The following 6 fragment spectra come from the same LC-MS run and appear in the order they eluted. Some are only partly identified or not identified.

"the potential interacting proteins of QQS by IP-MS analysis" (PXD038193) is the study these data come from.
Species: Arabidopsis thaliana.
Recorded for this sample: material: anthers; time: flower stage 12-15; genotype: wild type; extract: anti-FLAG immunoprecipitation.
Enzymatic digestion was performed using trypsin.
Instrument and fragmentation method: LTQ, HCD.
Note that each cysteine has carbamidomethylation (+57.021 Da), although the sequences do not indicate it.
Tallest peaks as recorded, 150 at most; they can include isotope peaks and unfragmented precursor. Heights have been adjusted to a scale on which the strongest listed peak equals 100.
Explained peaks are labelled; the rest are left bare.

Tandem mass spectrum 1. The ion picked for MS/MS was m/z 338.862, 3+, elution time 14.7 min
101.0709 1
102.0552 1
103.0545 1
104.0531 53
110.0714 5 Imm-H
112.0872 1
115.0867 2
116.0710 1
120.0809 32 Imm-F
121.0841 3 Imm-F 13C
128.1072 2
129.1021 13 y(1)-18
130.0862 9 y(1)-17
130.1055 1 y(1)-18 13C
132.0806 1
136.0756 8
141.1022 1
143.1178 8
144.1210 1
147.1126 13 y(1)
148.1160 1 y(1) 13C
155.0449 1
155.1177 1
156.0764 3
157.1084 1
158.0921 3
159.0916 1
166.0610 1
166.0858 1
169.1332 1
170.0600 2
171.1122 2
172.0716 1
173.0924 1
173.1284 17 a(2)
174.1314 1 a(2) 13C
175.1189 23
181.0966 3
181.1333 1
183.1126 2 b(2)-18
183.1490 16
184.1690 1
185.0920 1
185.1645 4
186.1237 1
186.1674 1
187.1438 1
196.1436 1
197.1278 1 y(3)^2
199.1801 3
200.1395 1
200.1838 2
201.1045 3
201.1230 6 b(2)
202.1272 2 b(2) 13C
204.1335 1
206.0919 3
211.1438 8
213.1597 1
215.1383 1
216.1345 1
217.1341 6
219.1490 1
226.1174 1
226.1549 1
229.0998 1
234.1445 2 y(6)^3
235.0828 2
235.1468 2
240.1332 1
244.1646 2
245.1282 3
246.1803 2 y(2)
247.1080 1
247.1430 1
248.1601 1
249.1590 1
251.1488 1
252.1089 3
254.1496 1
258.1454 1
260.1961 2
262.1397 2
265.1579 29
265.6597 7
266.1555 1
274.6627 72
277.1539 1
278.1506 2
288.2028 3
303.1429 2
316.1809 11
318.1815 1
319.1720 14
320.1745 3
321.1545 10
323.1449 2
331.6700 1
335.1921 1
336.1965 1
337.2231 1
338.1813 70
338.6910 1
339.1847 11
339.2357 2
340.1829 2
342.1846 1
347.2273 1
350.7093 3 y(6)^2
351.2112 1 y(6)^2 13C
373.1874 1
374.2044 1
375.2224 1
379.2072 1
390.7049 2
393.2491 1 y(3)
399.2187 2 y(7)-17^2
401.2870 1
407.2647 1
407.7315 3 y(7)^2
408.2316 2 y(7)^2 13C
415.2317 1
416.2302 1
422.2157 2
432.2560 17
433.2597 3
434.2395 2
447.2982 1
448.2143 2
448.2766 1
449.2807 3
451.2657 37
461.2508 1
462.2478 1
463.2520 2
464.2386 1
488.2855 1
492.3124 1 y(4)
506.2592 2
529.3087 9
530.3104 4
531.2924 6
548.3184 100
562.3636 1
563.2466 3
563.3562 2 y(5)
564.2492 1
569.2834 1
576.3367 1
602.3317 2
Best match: SINHAVFVK
Estimated confidence: 99%
Molecular formula: C47H75N13O12; Calculated mass: 1013.5658 Da; Bonds covered: 7 of 8; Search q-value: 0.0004

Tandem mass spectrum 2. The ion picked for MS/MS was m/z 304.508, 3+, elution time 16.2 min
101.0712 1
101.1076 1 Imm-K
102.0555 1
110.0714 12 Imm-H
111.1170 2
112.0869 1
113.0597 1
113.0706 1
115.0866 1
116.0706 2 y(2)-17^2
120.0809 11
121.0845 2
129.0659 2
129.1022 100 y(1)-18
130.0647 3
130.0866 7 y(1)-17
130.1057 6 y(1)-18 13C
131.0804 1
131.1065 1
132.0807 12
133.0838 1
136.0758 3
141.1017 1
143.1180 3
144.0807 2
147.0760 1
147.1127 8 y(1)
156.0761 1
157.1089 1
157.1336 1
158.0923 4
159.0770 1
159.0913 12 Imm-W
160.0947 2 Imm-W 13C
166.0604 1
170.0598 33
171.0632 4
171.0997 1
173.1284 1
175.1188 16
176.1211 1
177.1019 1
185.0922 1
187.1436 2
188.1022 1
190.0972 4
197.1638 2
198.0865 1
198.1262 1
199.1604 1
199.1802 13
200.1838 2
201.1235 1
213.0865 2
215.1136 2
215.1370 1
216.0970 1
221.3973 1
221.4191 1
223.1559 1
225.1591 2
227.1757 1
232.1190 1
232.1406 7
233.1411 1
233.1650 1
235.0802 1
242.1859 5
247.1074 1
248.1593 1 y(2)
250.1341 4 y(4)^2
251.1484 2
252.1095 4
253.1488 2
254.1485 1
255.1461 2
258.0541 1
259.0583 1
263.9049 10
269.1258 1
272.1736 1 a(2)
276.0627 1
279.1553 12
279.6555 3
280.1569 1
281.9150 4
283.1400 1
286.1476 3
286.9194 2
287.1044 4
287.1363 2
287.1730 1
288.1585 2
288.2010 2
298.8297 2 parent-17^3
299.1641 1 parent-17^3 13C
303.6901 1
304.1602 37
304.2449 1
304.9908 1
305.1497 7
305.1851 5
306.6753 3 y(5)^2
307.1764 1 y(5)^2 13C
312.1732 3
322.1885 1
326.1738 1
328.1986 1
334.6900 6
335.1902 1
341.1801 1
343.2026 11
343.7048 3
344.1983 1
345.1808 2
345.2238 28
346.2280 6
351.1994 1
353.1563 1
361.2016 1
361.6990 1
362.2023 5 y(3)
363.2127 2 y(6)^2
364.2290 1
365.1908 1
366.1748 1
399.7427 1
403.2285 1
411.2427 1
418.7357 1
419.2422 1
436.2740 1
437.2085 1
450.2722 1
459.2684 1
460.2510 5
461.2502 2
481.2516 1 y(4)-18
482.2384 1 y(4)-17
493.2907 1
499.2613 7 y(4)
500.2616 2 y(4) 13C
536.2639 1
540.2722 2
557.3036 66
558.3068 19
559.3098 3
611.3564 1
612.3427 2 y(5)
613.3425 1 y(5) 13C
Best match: WLLHNTK
Estimated confidence: 90%
Molecular formula: C43H66N12O10; Calculated mass: 910.5025 Da; Bonds covered: 6 of 6; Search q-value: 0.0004

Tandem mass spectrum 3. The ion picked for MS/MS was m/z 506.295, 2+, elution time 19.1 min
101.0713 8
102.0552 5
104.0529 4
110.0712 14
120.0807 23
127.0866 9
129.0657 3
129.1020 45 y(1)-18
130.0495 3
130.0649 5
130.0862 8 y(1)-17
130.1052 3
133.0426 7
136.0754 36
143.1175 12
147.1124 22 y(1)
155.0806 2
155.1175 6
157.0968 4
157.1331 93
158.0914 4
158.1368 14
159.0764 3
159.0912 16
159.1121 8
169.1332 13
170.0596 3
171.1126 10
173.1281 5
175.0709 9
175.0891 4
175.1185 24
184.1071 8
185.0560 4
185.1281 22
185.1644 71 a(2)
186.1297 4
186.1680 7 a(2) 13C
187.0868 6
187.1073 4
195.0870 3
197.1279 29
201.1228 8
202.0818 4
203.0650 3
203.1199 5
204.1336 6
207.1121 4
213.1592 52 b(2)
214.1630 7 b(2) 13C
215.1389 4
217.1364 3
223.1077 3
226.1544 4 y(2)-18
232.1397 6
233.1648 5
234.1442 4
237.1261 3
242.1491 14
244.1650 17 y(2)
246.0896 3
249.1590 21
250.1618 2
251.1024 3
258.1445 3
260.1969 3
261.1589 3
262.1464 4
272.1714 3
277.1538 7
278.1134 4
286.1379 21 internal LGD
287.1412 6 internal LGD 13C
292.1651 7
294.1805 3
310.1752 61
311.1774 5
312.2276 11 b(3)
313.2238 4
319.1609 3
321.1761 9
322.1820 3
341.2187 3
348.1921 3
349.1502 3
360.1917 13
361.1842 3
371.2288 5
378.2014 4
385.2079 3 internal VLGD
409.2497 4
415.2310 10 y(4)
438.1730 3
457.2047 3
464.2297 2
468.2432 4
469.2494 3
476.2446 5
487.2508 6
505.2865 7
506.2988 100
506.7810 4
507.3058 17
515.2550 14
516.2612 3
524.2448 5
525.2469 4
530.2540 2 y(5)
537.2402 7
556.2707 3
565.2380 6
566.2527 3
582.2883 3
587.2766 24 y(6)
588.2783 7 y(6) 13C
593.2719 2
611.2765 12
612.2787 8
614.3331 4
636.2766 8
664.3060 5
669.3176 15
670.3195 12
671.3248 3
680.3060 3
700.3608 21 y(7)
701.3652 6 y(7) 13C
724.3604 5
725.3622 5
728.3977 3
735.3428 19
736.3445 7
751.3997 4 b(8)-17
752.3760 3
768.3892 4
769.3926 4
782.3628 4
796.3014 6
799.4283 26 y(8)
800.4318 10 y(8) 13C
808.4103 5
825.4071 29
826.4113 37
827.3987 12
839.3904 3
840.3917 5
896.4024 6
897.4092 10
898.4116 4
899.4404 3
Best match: VIVLGDGNPK
Estimated confidence: 99%
Molecular formula: C45H78N12O14; Calculated mass: 1010.5760 Da; Bonds covered: 7 of 9; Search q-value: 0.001

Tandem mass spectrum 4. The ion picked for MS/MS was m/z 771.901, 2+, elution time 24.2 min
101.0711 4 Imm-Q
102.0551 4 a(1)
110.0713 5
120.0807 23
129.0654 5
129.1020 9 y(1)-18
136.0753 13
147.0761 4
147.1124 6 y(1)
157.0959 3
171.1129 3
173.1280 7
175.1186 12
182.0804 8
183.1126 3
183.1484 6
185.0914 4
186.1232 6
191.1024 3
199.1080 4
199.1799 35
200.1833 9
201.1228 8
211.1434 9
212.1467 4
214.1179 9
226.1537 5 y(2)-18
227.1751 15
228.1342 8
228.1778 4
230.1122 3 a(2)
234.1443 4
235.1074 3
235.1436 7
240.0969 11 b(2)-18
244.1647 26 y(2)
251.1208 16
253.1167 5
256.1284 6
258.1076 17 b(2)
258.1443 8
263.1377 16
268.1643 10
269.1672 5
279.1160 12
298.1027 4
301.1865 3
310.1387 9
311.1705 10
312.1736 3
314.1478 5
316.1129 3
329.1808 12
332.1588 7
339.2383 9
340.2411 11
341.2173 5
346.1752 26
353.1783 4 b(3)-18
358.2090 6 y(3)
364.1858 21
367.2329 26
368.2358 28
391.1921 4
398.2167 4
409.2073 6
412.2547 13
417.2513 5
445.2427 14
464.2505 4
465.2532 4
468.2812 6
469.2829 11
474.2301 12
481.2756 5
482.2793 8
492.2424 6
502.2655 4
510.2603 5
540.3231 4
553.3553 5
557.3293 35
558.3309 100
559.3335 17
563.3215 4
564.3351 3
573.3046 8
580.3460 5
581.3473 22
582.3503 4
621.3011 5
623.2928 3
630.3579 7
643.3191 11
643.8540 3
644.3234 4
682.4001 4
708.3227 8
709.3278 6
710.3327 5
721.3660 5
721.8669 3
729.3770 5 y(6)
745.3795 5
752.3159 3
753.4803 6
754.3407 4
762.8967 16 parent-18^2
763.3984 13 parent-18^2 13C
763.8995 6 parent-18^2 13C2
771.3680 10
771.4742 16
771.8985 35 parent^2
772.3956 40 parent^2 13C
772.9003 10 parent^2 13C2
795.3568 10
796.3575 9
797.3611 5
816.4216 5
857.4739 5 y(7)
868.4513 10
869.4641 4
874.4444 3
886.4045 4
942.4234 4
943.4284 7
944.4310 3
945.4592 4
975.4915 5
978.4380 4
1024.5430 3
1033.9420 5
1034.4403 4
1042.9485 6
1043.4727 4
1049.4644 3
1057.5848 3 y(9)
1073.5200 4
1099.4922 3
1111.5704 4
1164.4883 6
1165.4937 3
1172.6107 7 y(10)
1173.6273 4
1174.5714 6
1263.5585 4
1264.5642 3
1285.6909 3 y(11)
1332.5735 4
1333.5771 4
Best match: EQIDSLKEEINPK
Estimated confidence: 90%
Molecular formula: C66H111N17O25; Calculated mass: 1541.7937 Da; Bonds covered: 8 of 12; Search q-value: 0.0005

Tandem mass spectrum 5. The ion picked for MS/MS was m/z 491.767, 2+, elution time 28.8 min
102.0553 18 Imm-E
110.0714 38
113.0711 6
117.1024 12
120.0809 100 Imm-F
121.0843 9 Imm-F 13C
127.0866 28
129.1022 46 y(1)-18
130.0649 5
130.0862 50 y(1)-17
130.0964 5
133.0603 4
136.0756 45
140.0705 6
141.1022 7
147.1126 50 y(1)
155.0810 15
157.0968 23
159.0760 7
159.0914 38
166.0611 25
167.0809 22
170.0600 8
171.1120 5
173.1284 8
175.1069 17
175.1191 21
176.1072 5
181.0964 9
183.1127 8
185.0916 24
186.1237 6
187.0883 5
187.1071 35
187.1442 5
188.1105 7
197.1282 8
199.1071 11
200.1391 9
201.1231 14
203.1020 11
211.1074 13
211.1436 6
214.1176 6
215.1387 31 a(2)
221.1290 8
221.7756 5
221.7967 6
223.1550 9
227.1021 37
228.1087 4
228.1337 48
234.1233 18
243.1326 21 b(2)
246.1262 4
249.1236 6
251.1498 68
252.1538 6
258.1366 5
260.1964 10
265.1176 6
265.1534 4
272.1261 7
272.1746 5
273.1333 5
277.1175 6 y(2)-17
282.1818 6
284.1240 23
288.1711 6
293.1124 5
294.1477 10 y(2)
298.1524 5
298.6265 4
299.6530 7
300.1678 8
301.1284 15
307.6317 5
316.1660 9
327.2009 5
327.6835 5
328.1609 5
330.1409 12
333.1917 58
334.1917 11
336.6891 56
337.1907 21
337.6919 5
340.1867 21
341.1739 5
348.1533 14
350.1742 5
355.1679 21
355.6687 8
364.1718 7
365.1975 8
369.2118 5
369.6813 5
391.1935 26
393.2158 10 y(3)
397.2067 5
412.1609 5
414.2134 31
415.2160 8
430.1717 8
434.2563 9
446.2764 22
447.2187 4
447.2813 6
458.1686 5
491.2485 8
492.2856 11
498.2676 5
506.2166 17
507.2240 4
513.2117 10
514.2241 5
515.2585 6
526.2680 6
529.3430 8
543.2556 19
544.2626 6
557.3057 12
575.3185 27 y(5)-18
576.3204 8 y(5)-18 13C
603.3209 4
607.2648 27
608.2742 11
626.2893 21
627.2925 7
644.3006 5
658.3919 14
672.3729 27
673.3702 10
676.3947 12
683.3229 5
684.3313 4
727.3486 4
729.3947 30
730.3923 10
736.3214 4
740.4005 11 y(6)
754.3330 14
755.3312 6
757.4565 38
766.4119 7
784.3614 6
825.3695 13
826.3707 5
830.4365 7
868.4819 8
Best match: LEFTVVM[+15.9949]K
Estimated confidence: 80%
Next best: IEFTVVM[+15.9949]K (10%)
Likely interfering peptide: IHYETTGPEIWK (3+, m/z 491.92): b(2) at 251.1498, y(2) at 333.1917, b(3) at 414.2134, y(3) at 446.2764, b(4) at 543.2556, b(5) at 644.3006, y(5) at 672.3729, y(6) at 729.3947, y(7) at 830.4365

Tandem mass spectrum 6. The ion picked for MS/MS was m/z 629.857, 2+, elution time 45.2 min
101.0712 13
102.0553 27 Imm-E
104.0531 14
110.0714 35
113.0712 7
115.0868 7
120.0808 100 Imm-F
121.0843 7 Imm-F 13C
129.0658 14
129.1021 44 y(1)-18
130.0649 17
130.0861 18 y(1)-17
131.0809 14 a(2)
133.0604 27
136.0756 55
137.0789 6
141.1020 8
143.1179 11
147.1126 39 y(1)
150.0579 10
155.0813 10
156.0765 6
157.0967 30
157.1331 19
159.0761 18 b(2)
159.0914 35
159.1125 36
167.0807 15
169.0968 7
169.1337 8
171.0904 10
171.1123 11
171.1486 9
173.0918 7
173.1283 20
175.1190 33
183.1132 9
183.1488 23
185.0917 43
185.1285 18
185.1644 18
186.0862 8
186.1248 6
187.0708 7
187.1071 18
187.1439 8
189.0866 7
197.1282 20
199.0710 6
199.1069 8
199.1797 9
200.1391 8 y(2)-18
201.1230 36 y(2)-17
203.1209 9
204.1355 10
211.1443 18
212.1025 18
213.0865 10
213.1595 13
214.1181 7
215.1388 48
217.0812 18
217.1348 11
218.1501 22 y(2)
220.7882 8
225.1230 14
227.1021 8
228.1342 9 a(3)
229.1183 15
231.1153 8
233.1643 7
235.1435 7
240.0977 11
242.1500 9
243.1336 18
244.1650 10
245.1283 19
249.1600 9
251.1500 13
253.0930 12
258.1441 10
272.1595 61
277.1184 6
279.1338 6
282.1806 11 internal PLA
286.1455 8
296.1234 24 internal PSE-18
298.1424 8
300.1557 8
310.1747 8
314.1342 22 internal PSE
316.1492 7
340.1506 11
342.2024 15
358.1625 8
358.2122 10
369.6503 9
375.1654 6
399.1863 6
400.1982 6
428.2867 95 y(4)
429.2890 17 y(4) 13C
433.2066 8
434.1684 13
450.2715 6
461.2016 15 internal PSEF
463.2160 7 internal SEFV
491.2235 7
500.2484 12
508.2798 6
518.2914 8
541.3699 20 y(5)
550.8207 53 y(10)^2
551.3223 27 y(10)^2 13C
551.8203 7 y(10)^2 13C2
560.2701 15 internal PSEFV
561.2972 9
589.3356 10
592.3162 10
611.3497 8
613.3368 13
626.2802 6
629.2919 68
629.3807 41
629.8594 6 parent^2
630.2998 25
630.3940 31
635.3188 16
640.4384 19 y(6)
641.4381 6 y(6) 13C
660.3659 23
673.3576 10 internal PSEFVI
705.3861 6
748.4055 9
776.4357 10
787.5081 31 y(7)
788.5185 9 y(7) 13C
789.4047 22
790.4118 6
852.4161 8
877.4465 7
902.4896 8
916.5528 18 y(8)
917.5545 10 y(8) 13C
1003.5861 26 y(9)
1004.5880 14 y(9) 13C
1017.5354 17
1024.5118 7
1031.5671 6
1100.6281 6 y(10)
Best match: ASPSEFVIPLAK
Estimated confidence: 99%
Molecular formula: C59H95N13O17; Calculated mass: 1257.6969 Da; Bonds covered: 9 of 11; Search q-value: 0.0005